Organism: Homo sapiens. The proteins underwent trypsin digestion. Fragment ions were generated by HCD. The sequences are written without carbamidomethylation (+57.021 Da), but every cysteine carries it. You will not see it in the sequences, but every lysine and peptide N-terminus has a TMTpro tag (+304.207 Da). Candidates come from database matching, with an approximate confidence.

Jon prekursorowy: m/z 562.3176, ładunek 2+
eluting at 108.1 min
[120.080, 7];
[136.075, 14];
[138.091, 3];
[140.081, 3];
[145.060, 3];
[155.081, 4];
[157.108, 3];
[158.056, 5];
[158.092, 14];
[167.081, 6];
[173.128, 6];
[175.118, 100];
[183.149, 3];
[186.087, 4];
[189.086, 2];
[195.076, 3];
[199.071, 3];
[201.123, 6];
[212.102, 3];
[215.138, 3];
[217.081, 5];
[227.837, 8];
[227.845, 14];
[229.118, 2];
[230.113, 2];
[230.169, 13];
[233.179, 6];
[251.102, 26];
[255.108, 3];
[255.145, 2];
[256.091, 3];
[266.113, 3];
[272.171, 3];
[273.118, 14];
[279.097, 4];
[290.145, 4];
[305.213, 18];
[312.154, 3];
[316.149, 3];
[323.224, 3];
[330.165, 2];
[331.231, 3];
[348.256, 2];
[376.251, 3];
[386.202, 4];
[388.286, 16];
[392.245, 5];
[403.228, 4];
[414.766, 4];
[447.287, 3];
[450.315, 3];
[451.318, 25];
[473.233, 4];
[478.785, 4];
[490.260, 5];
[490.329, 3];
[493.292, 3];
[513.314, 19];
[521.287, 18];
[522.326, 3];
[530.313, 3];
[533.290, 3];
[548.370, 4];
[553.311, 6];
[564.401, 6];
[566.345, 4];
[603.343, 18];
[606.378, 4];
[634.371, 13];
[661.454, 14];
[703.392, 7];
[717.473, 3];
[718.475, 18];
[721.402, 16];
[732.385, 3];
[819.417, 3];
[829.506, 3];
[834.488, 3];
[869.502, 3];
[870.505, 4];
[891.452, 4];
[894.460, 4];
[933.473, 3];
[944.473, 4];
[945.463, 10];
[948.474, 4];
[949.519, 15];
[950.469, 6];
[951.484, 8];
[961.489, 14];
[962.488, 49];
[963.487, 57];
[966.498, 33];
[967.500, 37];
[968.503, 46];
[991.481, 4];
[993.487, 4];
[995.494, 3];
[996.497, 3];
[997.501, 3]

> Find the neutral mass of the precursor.
The calculation (m/z − 1.00728) × 2 returns 1122.621 Da.

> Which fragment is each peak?
175.12  y1+
290.15  y2+
403.23  y3+
490.26  y4+
603.34  y5+
732.39  y6+
392.25  b1+
521.29  b2+
634.37  b3+
721.40  b4+
834.49  b5+
949.52  b6+
157.11  y1-H2O+
158.09  y1-NH3+
273.12  y2-NH3+
386.20  y3-NH3+
473.23  y4-NH3+
703.39  b4-H2O+
493.29  a2+
606.38  a3+
553.31  prec-H2O++
312.15  int(ELS-H2O)
316.15  int(SLD)
330.17  int(ELS)
305.21  cleaved tag

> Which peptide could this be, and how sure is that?
SELSLDR, 99%

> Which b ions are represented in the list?
b1, b2, b3, b4, b5 and b6.

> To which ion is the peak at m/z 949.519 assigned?
m/z 949.519 represents b6+, namely the first 6 residues (SELSLD), charge 1+.